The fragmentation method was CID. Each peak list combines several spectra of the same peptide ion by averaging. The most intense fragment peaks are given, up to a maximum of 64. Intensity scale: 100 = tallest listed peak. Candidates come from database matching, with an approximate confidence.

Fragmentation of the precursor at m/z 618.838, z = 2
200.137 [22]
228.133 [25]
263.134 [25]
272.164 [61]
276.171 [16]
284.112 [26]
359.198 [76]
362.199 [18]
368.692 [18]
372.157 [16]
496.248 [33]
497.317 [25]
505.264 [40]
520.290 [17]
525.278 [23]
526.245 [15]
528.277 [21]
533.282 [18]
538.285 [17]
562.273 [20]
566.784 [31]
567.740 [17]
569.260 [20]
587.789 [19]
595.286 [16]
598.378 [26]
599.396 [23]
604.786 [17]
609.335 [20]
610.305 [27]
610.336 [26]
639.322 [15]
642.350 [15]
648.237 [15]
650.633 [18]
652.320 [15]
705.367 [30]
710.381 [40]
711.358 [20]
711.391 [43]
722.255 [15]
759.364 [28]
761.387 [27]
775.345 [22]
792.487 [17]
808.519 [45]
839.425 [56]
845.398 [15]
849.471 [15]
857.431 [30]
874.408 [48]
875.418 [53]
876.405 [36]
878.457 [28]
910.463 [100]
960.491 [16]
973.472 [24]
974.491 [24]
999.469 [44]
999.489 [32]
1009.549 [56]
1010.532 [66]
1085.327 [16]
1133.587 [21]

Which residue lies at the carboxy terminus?
That is arginine (R).

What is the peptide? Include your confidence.
NLVAETLHPSR
Estimated confidence: very strong, 99%
Close rivals: nothing close

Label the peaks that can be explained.
200.137 (a2), 228.133 (b2), 359.198 (y3), 496.248 (y4), 505.264 (y9^2), 609.335 (y5), 610.305 (b6-18), 710.381 (y6), 839.425 (y7), 878.457 (b8), 910.463 (y8)

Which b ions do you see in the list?
b2 and b8.

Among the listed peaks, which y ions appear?
y3, y4, y5, y6, y7, y8 and y9.

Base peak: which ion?
The annotation at m/z 910.463 is y8, which stands for the last 8 residues (AETLHPSR), charge 1+.

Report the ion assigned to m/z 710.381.
Identity of m/z 710.381: y6 - the last 6 residues (TLHPSR), charge 1+.